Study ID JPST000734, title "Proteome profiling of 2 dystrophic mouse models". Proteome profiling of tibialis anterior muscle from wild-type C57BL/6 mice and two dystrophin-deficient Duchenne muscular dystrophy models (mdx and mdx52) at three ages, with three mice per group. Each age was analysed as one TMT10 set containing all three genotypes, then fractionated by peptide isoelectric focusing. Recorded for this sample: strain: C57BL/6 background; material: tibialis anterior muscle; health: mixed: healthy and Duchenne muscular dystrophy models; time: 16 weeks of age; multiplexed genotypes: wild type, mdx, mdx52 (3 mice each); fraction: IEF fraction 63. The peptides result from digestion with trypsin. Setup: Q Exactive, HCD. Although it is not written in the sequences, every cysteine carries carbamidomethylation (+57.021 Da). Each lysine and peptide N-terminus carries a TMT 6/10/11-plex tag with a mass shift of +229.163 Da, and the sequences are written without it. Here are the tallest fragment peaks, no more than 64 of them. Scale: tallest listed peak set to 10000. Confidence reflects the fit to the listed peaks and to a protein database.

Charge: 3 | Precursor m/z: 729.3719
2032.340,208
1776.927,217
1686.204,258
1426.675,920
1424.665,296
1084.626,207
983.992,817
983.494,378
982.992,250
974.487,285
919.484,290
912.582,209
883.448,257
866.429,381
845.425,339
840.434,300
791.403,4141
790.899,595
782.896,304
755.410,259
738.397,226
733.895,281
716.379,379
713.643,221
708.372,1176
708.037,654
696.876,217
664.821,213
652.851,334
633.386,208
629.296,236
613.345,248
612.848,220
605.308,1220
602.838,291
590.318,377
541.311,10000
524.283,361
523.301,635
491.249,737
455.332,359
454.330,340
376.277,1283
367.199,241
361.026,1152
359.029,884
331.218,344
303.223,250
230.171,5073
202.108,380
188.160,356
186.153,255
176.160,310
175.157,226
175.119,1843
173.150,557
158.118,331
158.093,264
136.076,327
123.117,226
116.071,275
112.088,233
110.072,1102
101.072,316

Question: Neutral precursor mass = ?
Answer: With 1.00728 as the proton mass, (m/z − 1.00728) × 3 = 2185.094 Da.

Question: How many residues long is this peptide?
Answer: 14 residues.

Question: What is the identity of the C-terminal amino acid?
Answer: Arginine, R.

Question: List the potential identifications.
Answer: TCVFEKENDPSVM(+15.99)R
Probability: 99%

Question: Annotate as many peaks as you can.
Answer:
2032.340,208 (?)
1776.927,217 (?)
1686.204,258 (?)
1426.675,920 (?)
1424.665,296 (?)
1084.626,207 (?)
983.992,817 (?)
983.494,378 (?)
982.992,250 (?)
974.487,285 (?)
919.484,290 (?)
912.582,209 (?)
883.448,257 (b11²⁺)
866.429,381 (b5)
845.425,339 (?)
840.434,300 (?)
791.403,4141 (b9²⁺)
790.899,595 (?)
782.896,304 (b9-NH3²⁺)
755.410,259 (?)
738.397,226 (?)
733.895,281 (b8²⁺)
716.379,379 (KEND internal)
713.643,221 (?)
708.372,1176 (p-CH4SO³⁺ iso1)
708.037,654 (p-CH4SO³⁺)
696.876,217 (?)
664.821,213 (?)
652.851,334 (?)
633.386,208 (?)
629.296,236 (?)
613.345,248 (?)
612.848,220 (?)
605.308,1220 (y5)
602.838,291 (?)
590.318,377 (b3)
541.311,10000 (y5-CH4SO)
524.283,361 (?)
523.301,635 (?)
491.249,737 (b2)
455.332,359 (?)
454.330,340 (?)
376.277,1283 (?)
367.199,241 (?)
361.026,1152 (?)
359.029,884 (?)
331.218,344 (b1)
303.223,250 (a1)
230.171,5073 (whole tag)
202.108,380 (?)
188.160,356 (?)
186.153,255 (?)
176.160,310 (?)
175.157,226 (?)
175.119,1843 (y1)
173.150,557 (?)
158.118,331 (?)
158.093,264 (y1-NH3)
136.076,327 (?)
123.117,226 (?)
116.071,275 (?)
112.088,233 (imm R-NH3)
110.072,1102 (?)
101.072,316 (?)

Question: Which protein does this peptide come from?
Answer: Acetyl-CoA carboxylase 1 (Acaca, Q5SWU9), residues 741 to 754.

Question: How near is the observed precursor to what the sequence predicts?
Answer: The deviation from the calculated m/z of 729.3710 is +1.2 ppm.

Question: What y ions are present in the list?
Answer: y1 and y5.

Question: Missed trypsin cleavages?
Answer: n = 1; after K6.